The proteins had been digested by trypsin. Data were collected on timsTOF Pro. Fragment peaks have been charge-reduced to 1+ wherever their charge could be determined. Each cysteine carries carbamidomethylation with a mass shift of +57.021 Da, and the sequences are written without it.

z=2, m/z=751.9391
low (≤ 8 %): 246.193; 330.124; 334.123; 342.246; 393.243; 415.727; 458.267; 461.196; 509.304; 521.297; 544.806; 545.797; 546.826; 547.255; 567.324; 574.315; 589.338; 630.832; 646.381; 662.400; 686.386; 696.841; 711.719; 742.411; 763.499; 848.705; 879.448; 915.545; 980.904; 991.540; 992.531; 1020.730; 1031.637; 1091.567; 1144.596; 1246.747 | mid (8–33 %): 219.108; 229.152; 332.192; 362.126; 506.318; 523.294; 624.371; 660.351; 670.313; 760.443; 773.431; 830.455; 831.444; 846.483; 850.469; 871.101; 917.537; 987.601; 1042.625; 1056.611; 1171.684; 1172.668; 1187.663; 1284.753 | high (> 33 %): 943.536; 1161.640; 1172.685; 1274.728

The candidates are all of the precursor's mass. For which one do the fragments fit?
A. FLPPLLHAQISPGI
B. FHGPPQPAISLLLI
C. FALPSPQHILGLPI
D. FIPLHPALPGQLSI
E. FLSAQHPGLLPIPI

It is C, FALPSPQHILGLPI. Tally of matched b and y ions: 2 for A, 1 for B, 9 for C, 3 for D and 4 for E.

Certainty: 99%
Assignments:
- 229.15: y_2
- 987.60: y_9
- 1171.68: y_11
- 1284.75: y_12
- 332.19: b_3
- 991.54: b_9
- 1161.64: b_11
- 1274.73: b_12
- 686.39: b_13++
- 1056.61: y_10-H2O
- 1144.60: b_11-NH3